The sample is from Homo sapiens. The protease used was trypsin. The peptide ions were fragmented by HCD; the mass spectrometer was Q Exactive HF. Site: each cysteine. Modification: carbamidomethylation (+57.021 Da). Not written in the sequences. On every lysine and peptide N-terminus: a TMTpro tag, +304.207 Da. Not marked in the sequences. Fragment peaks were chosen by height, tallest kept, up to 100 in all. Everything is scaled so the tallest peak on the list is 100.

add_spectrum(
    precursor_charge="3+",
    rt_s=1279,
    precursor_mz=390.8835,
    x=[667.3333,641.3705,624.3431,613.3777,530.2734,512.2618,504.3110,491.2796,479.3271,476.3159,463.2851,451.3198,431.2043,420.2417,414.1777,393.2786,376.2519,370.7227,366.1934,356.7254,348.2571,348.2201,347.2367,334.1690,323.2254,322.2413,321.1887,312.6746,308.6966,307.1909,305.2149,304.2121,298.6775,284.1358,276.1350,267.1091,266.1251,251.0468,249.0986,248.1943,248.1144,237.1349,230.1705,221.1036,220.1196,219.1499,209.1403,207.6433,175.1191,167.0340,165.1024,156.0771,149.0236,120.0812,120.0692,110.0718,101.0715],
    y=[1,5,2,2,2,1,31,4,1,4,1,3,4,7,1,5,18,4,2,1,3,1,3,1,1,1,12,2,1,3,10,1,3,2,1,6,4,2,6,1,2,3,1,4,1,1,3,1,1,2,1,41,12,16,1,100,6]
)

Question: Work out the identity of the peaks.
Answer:
imm(H): 110.0718
y1: 156.0771
b2: 504.3110
b1: 376.2519
imm(F): 120.0812
b3^2: 321.1887
tag ion: 305.2149
y2-NH3: 267.1091
imm(Q): 101.0715
b3: 641.3705
y3: 431.2043
a2: 476.3159
b4^2: 370.7227
y2-H2O: 266.1251
a1: 348.2571
HV-CO internal: 209.1403
HV internal: 237.1349
y4: 530.2734
b3-NH3^2: 312.6746
b3-NH3: 624.3431
y2: 284.1358
a3: 613.3777
y3-NH3: 414.1777
y5^2: 334.1690
y5: 667.3333
FQ internal: 276.1350
y4-H2O: 512.2618

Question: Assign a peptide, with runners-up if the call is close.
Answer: AQHVFQH
P(correct): 99%

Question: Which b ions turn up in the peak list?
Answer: b1, b2, b3 and b4.

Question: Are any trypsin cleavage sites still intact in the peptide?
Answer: No missed cleavages.

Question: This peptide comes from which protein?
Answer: Bleomycin hydrolase (BLMH, Q13867), residues 49 to 55.